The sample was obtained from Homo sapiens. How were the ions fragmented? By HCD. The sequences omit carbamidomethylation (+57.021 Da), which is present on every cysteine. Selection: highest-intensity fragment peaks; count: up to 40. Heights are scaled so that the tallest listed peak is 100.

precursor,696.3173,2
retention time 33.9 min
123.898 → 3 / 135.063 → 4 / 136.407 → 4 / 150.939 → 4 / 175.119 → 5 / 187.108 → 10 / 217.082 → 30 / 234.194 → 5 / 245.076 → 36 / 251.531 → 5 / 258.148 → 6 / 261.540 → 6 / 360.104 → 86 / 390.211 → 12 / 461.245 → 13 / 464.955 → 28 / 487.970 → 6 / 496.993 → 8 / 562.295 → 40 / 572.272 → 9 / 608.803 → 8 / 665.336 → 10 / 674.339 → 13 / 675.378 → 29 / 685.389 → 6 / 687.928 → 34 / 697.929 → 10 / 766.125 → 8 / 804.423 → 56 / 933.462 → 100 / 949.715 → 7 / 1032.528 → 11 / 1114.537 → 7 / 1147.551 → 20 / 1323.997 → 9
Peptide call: DEDVEELTASQR (0.99)
Precursor mass error: -0.8 ppm
Explained intensity: 68%
Cleavages seen: 9 of 11
Source protein: DNA replication licensing factor MCM2 (MCM2, P49736)
Neutral mass: 1390.620 Da
Order taken from the database: D1-E2, S10-Q11
Fragment ions: 175.119 = y1 | 217.082 = a2 | 245.076 = b2 | 360.104 = b3 | 390.211 = y3 | 461.245 = y4 | 562.295 = y5 | 675.378 = y6 | 804.423 = y7 | 933.462 = y8 | 1032.528 = y9 | 1147.551 = y10